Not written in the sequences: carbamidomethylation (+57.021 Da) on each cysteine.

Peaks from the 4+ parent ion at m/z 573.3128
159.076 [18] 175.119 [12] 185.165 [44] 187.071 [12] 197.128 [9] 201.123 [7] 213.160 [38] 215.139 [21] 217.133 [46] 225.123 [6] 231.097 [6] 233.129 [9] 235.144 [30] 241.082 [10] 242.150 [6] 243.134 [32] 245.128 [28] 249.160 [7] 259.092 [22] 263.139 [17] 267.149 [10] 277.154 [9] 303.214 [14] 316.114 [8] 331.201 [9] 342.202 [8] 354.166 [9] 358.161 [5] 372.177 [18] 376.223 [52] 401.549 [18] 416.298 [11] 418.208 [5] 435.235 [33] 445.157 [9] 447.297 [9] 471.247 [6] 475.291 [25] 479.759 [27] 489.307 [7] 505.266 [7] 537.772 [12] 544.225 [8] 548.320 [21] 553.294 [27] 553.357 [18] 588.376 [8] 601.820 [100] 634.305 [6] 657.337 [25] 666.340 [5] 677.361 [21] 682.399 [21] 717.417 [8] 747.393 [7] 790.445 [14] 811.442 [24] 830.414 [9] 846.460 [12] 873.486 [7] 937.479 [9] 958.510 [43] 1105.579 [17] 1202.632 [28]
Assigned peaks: y2 +RK (303.214), y3 +I (416.298), y4 +H (553.357), y5 +E (682.399), y6 +E (811.442), y7 +F (958.510), y7²⁺ (479.759), y8 +F (1105.579), y8²⁺ (553.294), y9 +P (1202.632), y9²⁺ (601.820), y9³⁺ (401.549), y10²⁺ +E (666.340), b2 +VL (213.160), b3 +Y (376.223), b4 +V (475.291), b5 +I (588.376), b6 +E (717.417), b7 +E (846.460), y7-NH3²⁺ (471.247), y10-H2O²⁺ (657.337), a2 (185.165), a4 (447.297), internal IE-CO (215.139), internal PF-CO (217.133), internal IE-H2O (225.123), internal EE-CO (231.097), internal YV-CO (235.144), internal EE-H2O (241.082), internal IE (243.134), internal PF (245.128), internal LY-CO (249.160), internal EE (259.092), internal YV (263.139), internal LY (277.154), internal VIE (342.202), internal IEE-H2O (354.166), internal IEE (372.177), internal LYVI (489.307), internal YVIE (505.266)
Best candidate: VLYVIEELEPFFEEHIRK
ID confidence: secure
Chemical formula: C109H164N24O30 | Matched intensity: 76% | Cleavages seen: 15 of 17 | Organism: Acetivibrio thermocellus | Residues the ladder does not order: V1-L2, R17-K18

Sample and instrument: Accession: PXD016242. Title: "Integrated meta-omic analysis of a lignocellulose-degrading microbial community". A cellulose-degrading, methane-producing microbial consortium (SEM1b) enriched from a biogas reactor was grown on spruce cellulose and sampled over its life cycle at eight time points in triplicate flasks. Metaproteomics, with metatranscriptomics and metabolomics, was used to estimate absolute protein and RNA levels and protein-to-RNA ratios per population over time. Proteins were subjected to digestion with trypsin. How were the spectra acquired? On Q Exactive, using HCD.